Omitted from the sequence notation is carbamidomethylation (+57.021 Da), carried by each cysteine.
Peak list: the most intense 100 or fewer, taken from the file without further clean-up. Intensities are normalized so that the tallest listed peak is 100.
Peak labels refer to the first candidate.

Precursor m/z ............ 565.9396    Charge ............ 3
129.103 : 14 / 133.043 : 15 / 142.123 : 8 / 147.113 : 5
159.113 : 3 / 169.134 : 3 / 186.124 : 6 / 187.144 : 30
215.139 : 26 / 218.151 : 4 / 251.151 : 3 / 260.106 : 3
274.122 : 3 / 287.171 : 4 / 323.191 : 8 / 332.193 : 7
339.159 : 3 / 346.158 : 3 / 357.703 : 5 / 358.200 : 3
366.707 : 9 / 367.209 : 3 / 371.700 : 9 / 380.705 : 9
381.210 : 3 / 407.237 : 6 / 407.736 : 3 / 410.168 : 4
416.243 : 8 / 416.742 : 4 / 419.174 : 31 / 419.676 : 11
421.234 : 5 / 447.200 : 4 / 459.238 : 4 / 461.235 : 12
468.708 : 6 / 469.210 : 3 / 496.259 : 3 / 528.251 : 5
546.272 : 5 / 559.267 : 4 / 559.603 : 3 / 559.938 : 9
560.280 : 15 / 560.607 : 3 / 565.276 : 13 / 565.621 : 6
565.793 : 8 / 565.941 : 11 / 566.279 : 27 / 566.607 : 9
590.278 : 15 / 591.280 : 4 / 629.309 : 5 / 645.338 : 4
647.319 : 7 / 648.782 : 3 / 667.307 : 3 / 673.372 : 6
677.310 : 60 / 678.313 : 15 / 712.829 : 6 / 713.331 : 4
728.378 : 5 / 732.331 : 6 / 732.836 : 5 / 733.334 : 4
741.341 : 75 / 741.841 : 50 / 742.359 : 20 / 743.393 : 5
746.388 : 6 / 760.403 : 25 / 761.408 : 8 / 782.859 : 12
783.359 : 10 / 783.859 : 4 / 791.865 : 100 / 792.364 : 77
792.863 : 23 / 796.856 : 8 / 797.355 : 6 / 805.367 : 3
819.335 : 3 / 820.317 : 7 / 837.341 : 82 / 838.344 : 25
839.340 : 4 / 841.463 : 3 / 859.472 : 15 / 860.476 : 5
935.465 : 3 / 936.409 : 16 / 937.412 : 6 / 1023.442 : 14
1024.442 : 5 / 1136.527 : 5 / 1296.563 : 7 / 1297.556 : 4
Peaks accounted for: 129.103 = y1-H2O, 133.043 = imm C(cam), 147.113 = y1, 186.124 = internal-GK, 187.144 = a2, 215.139 = b2, 218.151 = y2, 260.106 = internal-VC, 274.122 = internal-CL, 287.171 = internal-TGK, 332.193 = y3, 339.159 = y6^2, 371.700 = b7-H2O^2, 380.705 = b7^2, 381.210 = b7^2 isotope, 410.168 = y7-H2O^2, 419.174 = y7^2, 419.676 = y7^2 isotope, 421.234 = b8-H2O^2, 447.200 = internal-TGKC, 459.238 = internal-GKCL, 461.235 = y4, 468.708 = y8^2, 469.210 = y8^2 isotope, 559.938 = precursor-H2O^3, 565.941 = precursor^3, 590.278 = y5, 591.280 = y5 isotope, 648.782 = y11^2, 673.372 = b6, 677.310 = y6, 678.313 = y6 isotope, 712.829 = y12^2, 713.331 = y12^2 isotope, 732.331 = y13-H2O^2, 732.836 = y13-H2O^2 isotope, 733.334 = y13-H2O^2 2nd isotope, 741.341 = y13^2, 741.841 = y13^2 isotope, 760.403 = b7, 761.408 = b7 isotope, 782.859 = y14-H2O^2, 783.359 = y14-H2O^2 isotope, 783.859 = y14-H2O^2 2nd isotope, 791.865 = y14^2, 792.364 = y14^2 isotope, 792.863 = y14^2 2nd isotope, 819.335 = y7-H2O, 820.317 = y7-NH3, 837.341 = y7, 838.344 = y7 isotope, 839.340 = y7 2nd isotope, 841.463 = b8-H2O, 859.472 = b8, 860.476 = b8 isotope, 936.409 = y8, 937.412 = y8 isotope, 1023.442 = y9, 1024.442 = y9 isotope, 1136.527 = y10, 1296.563 = y11, 1297.556 = y11 isotope
Shortlist:
- ITGKCLSVCSEENAK [0.99]
Explained intensity: 80%
Bond coverage: 14 of 14
Observed mass: 1694.797 Da

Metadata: The sample: run type: standard. Fragmented using HCD. Sample: chemically synthesised peptides.